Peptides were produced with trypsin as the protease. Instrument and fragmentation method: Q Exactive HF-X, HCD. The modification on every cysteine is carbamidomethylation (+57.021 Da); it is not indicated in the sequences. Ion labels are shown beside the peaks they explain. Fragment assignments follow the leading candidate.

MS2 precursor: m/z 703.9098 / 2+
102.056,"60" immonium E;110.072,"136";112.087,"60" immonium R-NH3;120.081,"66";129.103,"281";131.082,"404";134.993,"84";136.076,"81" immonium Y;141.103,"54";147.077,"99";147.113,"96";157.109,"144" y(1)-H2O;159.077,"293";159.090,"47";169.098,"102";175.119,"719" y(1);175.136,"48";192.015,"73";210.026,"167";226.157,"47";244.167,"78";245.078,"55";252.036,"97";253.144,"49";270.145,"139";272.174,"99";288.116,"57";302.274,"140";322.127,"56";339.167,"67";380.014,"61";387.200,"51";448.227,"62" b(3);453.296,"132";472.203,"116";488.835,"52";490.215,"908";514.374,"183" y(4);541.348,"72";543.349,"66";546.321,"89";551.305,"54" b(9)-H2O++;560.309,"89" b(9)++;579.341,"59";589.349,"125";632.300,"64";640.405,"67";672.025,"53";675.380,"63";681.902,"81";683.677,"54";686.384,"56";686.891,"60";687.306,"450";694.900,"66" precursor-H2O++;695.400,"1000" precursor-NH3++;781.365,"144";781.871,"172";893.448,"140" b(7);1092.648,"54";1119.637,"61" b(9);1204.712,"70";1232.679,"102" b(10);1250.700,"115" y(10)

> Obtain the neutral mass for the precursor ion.
1405.805 Da, i.e. (m/z − 1.00728) × 2.

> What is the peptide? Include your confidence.
RYQKSTELLIR (confidence 0.95)